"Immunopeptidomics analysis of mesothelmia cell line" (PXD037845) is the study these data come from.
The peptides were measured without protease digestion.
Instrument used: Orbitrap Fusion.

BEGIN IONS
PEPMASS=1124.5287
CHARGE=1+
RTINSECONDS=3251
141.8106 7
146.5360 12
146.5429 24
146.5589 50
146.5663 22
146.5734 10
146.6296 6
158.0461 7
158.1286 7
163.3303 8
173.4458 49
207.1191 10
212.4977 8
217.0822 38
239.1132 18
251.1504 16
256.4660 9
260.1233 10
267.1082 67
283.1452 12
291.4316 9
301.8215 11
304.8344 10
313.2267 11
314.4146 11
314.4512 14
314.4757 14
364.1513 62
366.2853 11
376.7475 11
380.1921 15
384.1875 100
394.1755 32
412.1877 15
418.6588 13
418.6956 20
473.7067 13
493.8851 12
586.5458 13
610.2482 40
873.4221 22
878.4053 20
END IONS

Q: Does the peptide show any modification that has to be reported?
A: No reportable modification.

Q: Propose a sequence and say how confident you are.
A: SEFYTLHEV (confidence 0.95)

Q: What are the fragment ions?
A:
217.0822: b2
364.1513: b3
380.1921: internal LHE
384.1875: y3
394.1755: internal FYT-H2O
412.1877: internal FYT
610.2482: b5-H2O
878.4053: b7

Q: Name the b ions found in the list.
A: b2, b3 and b7.

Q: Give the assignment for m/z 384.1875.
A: The peak at m/z 384.1875 is assigned to y3, which represents the last 3 residues (HEV), charge 1+.

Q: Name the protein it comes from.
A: Little elongation complex subunit 2 (ICE2, Q659A1), residues 190 to 198.

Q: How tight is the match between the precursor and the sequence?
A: Theoretical m/z = 1124.5259, thus error = +2.5 ppm.